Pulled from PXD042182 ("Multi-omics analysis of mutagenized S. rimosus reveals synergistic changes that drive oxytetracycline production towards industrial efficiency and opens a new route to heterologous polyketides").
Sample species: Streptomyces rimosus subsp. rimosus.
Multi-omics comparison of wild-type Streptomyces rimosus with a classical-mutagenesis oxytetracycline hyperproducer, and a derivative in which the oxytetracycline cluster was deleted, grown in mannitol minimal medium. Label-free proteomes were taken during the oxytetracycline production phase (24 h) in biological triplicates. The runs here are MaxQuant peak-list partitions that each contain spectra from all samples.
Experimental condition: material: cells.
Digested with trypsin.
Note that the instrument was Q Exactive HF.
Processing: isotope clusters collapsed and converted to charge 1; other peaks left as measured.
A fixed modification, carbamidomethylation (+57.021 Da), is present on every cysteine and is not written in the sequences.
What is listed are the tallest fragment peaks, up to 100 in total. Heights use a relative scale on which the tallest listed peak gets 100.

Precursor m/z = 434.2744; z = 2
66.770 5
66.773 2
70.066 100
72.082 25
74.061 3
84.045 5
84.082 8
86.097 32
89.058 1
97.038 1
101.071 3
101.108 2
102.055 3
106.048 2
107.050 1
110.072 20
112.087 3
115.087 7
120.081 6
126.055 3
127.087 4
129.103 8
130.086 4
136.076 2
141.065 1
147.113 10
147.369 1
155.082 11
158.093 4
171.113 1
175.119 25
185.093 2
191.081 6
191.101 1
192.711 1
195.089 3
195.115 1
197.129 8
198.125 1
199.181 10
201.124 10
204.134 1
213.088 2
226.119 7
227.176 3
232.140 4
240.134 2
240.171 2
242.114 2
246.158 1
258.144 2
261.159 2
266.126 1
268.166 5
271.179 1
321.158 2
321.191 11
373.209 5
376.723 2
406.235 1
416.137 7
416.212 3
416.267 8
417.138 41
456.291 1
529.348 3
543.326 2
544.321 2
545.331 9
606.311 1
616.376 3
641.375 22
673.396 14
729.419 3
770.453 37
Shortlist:
  LLPQLQR [0.75]
Measured neutral mass: 866.534 Da
Assignments:
y_1	175.119
y_3	416.267
y_4	544.321
y_5	641.375
y_5(2+)	321.191
b_2	227.176
y_1-NH3	158.093
a_2	199.181
Imm-P	70.066
Imm-Q-NH3	84.045
Imm-L/I	86.097
Imm-Q	101.071
Imm-R-NH3	112.087